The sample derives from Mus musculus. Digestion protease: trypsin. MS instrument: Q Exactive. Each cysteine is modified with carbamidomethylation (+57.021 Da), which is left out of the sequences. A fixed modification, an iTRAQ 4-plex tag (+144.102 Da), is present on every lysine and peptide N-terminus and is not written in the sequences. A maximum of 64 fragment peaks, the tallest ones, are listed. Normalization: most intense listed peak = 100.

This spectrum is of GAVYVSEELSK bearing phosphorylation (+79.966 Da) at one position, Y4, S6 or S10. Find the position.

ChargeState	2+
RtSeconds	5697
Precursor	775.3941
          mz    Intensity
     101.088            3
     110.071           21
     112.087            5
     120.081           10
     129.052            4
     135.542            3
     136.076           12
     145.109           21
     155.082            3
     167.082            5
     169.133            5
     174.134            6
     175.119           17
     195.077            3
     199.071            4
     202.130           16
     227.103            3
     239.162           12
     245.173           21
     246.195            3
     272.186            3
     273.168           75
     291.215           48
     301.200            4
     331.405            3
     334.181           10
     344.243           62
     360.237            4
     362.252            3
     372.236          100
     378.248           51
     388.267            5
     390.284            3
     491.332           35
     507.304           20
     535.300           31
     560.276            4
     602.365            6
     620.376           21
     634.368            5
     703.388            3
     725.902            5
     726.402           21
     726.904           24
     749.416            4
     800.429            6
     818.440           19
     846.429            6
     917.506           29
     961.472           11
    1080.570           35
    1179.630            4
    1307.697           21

The modification is placed on S6, which gives GAVYVS(ph)EELSK. ion(s): b4 at 535.300 and b5 at 634.368 | fits: S6 | does not fit: Y4. The site that agrees with y2 at 378.248, y3 at 491.332 and y4 at 620.376 is S6 and not S10.

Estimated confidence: secure, 99%
Matched peaks:
ion	m/z
Imm-Y	136.076
cleaved tag	145.109
a1	174.134
b1	202.130
a2	245.173
b2	273.168
y1	291.215
a3	344.243
y2-H2O	360.237
b3	372.236
y2	378.248
y3	491.332
a4	507.304
b4	535.300
y4-H2O	602.365
y4	620.376
b5	634.368
b6-H3PO4	703.388
precursor-H3PO4(2+)	726.402
precursor-H3PO4(2+) iso1	726.904
y5	749.416
y6-H3PO4	818.440
y7-H3PO4	917.506
b8-H3PO4	961.472
y8-H3PO4	1080.570
y9-H3PO4	1179.630